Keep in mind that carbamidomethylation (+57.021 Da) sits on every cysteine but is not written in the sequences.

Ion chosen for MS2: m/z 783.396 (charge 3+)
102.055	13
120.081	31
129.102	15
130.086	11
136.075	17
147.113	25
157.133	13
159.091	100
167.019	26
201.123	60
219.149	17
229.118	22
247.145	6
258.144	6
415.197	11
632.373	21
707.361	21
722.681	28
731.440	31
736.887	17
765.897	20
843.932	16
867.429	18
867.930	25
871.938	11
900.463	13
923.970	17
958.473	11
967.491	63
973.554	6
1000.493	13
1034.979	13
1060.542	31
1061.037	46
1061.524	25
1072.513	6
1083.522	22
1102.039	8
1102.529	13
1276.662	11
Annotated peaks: immonium E 102.06, y1-H2O 129.10, y1-NH3 130.09, y1 147.11, immonium W 159.09, a2 201.12, b2 229.12, y2-H2O 258.14, b3 415.20, y5 632.37, y18+++ 707.36, y6 731.44, y15++ 867.43, y15++ isotope 867.93, y16++ 923.97, y17-H2O++ 958.47, y17++ 967.49, y8 973.55, y18++ 1060.54, y18++ isotope 1061.04, b9 1072.51, y11 1276.66
Matches:
1. DLWSLGREN[Deamidated]SSEELVSRLEK: fairly confident, 90%
Mods: deamidation on N9
Elemental formula: C100H162N28O37
Taxon: Homo sapiens
Measured neutral mass: 2347.166 Da
Residues the ladder does not order: D1-L2, G6-N9, S10-E12, E13-L14, S16-E19

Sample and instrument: Source organism: Homo sapiens. The protein sample was treated with trypsin for digestion. Fragmented by HCD.